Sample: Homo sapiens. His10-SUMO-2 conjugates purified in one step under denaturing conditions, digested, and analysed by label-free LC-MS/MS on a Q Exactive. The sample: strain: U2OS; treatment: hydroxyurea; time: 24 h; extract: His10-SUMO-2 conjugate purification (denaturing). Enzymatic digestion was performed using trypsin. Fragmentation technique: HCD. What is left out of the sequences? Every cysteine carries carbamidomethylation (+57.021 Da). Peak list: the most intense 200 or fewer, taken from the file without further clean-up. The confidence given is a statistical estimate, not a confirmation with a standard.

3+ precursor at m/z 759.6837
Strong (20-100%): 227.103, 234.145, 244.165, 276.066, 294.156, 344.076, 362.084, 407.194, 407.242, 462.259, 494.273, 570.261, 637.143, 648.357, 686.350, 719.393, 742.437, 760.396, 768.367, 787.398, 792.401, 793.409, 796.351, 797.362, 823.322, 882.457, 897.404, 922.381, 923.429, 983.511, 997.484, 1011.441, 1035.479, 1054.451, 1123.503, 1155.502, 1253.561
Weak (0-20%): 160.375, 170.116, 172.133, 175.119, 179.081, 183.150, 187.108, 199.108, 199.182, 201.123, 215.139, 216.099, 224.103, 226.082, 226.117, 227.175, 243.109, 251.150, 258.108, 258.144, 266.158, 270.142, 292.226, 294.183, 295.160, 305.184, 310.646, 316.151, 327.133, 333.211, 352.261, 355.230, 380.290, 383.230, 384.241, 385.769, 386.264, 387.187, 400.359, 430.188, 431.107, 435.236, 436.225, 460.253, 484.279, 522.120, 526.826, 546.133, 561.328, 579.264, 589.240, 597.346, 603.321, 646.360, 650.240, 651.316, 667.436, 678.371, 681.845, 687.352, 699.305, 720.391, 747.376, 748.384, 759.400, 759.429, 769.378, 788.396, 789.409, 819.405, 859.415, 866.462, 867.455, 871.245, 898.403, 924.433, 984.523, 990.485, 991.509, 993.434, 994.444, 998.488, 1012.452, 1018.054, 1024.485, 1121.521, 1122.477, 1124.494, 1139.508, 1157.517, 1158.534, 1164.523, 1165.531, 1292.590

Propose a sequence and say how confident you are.
[Carbamyl]-LHISPSNMTNQNTPEYMEK, 0.99

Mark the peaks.
* 407.194 = y3
* 570.261 = y4
* 699.305 = y5
* 796.351 = y6
* 897.404 = y7
* 1011.441 = y8
* 1139.508 = y9
* 1253.561 = y10
* 294.156 = b2
* 407.242 = b3
* 494.273 = b4
* 792.401 = b7
* 923.429 = b8
* 1024.485 = b9
* 258.144 = y2-H2O
* 993.434 = y8-H2O
* 1122.477 = y9-NH3
* 1121.521 = b10-NH3
* 266.158 = a2
* 435.236 = int. HISP
* 295.160 = b2 isotope
* 793.409 = b7 isotope
* 898.403 = y7 isotope
* 924.433 = b8 isotope
* 994.444 = y8-H2O isotope
* 1012.452 = y8 isotope

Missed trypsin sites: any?
None were missed.